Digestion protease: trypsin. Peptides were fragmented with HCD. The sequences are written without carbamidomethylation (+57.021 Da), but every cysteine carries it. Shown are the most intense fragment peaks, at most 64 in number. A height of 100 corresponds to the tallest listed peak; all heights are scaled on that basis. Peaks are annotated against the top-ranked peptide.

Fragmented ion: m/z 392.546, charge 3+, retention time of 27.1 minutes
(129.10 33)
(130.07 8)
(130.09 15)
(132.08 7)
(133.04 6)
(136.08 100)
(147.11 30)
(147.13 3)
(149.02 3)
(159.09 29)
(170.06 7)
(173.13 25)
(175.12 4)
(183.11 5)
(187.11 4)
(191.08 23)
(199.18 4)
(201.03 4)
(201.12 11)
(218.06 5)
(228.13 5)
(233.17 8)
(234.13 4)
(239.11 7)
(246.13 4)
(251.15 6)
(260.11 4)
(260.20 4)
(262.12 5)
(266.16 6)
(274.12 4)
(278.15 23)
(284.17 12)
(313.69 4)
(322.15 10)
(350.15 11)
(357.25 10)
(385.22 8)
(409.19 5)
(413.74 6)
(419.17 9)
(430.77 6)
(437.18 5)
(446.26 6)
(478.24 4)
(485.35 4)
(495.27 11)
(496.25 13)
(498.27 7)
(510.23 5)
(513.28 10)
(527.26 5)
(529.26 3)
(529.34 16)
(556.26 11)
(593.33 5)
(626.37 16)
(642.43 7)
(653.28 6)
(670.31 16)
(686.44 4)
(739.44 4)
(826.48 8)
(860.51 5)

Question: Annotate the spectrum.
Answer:
  147.11 y1
  284.17 y2
  385.22 y3
  513.28 y4
  626.37 y5
  313.69 y5++
  739.44 y6
  826.48 y7
  413.74 y7++
  350.15 b2
  437.18 b3
  129.10 y1-H2O
  130.09 y1-NH3
  266.16 y2-H2O
  495.27 y4-H2O
  496.25 y4-NH3
  498.27 y8-NH3++
  419.17 b3-H2O
  322.15 a2
  409.19 a3
  173.13 SL-CO internal
  183.11 SL-H2O internal
  201.12 SL internal
  239.11 TH internal
  274.12 WS internal
  136.08 immonium Y
  159.09 immonium W

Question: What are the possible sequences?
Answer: YWSLIQTHK
Match confidence: 99%